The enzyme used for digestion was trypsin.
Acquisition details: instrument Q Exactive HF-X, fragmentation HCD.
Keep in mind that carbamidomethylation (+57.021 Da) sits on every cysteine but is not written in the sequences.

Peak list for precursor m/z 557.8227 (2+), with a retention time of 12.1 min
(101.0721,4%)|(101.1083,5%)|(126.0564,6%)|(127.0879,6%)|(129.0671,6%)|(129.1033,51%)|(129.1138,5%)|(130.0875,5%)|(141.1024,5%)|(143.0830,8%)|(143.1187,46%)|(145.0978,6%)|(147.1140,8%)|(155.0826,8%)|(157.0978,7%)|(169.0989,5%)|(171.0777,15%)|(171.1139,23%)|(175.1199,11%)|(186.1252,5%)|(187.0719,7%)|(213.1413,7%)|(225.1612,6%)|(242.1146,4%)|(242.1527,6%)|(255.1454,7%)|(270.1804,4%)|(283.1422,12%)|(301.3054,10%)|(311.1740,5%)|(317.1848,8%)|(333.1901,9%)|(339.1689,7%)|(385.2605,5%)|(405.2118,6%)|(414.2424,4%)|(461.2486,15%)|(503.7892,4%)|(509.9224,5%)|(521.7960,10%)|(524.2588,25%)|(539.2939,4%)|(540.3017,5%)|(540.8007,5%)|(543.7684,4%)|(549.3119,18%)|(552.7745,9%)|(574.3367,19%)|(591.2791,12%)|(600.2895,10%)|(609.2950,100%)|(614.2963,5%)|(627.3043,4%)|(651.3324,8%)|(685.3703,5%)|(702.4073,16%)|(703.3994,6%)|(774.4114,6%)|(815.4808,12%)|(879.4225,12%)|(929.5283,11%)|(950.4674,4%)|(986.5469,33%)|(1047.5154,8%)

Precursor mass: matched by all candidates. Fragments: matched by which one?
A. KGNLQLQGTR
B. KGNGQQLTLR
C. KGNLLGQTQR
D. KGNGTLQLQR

It is A, KGNLQLQGTR. Ion types: b and y; matched: 8 for A, 5 for B, 5 for C and 5 for D.

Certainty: very strong
What each peak is: 101.0721: imm. Q, 101.1083: a1, 129.1138: imm. R, 169.0989: b2-NH3, 175.1199: y1, 186.1252: b2, 283.1422: b3-NH3, 333.1901: y3, 461.2486: y4, 549.3119: precursor-NH3++, 574.3367: y5, 685.3703: y6-NH3, 815.4808: y7, 929.5283: y8, 986.5469: y9